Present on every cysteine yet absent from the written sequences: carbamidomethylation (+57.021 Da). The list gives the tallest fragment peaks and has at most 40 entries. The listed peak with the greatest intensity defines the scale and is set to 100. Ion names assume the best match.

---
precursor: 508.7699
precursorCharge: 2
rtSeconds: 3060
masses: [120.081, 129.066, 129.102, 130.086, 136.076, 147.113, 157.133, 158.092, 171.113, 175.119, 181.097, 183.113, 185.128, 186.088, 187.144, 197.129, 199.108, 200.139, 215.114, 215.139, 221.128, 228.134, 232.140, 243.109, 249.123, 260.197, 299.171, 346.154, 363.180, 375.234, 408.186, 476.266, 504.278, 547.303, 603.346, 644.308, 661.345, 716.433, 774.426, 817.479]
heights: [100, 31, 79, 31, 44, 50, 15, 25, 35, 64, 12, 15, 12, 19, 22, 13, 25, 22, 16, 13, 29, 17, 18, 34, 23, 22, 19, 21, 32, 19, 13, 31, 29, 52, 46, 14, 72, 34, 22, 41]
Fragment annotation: 661.345 [y6], 175.119 [y1], 547.303 [y5], 243.109 [b3], 363.180 [y3], 476.266 [y4], 129.066 [b2], 158.092 [y1-NH3], 774.426 [y7], 346.154 [y3-NH3], 299.171 [int(ANL)], 232.140 [y2], 215.114 [a3]
Interpretation: GANLNAIMGR, 99%
Chemical formula: C41H73N15O13S; Monoisotopic mass: 1015.5233 Da; Mass error: +1.9 ppm; Bond coverage: 8 of 9; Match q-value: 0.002; From protein: Probable glycine dehydrogenase (decarboxylating) subunit 2 (gcvPB, P62031); Residues: 238-247; Organism: Treponema denticola; Measured neutral mass: 1015.525 Da; Peptide ends: one end was not made by the enzyme; Residues the ladder does not order: G1-A2

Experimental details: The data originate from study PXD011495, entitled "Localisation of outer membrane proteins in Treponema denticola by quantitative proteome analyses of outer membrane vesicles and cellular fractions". Material from Treponema denticola ATCC 35405 was analysed. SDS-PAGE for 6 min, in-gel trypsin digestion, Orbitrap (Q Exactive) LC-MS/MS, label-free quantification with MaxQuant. Conditions of this sample: strain: ATCC 35405. Cleaved with trypsin. The mass spectrometer used for acquisition was Q Exactive.